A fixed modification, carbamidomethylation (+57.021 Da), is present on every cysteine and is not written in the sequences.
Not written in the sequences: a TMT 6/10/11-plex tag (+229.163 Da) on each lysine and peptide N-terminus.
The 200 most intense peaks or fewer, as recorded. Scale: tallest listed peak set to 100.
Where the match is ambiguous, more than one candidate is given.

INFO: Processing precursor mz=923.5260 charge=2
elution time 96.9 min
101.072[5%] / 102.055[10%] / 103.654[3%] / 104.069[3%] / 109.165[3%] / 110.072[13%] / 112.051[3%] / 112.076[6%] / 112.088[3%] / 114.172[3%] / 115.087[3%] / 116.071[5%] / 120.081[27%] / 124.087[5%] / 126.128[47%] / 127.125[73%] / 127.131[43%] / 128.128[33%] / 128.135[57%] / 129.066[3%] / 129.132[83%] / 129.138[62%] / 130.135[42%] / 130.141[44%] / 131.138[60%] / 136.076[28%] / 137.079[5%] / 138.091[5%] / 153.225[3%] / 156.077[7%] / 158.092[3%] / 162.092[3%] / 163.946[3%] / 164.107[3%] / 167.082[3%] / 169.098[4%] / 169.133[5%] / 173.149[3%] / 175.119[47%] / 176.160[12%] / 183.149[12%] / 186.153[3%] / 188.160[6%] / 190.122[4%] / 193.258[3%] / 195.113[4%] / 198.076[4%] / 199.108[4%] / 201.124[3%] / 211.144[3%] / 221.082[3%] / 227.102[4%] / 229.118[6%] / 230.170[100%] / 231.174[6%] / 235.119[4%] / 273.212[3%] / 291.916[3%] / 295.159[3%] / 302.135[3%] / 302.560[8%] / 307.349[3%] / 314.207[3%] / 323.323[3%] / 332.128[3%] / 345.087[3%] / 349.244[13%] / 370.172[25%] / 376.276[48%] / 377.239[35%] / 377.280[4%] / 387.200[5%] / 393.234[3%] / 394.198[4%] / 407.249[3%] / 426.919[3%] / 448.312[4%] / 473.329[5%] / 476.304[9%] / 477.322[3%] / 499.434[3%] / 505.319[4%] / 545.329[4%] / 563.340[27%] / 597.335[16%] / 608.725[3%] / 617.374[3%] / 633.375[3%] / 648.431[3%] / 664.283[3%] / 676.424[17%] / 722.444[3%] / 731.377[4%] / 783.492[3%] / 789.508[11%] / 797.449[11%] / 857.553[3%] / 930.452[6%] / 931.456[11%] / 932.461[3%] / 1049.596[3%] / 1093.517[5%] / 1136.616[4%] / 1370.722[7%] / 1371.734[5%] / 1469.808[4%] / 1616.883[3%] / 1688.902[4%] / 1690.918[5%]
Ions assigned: 175.12 (y1) | 387.20 (y3) | 597.34 (y5) | 797.45 (y7) | 1370.72 (y12) | 1469.81 (y13) | 377.24 (b1) | 476.30 (b2) | 563.34 (b3) | 676.42 (b4) | 789.51 (b5) | 1049.60 (b7) | 1136.62 (b8) | 158.09 (y1-NH3) | 370.17 (y3-NH3) | 545.33 (b3-H2O) | 349.24 (a1) | 448.31 (a2) | 648.43 (a4) | 314.21 (internal-SIL) | 102.06 (Imm-E) | 112.09 (Imm-R-NH3) | 120.08 (Imm-F) | 230.17 (whole tag) | 126.13 (tag reporter) | 127.13 (tag reporter) | 127.13 (tag reporter) | 128.13 (tag reporter) | 128.14 (tag reporter) | 129.13 (tag reporter) | 129.14 (tag reporter) | 130.14 (tag reporter) | 130.14 (tag reporter) | 131.14 (tag reporter) | 231.17 (whole tag isotope) | 1371.73 (y12 isotope)
Proposed peptide: FVSILMESIPLPDR (prob. 99%)
Mods: only the fixed ones
Molecular formula: C82[13C]4H141N18[15N]O23S
Monoisotopic mass: 1845.0273 Da
Share of listed intensity explained: 72%
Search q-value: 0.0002
Protein: Purine nucleoside phosphorylase (Pnp, P23492)
Protein positions: 274-287
Taxon: Mus musculus

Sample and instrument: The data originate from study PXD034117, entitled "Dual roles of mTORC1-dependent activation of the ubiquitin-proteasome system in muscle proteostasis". Source species: Mus musculus. Sample details: material: skeletal muscle. Digested with trypsin. MS/MS acquired on Q Exactive HF.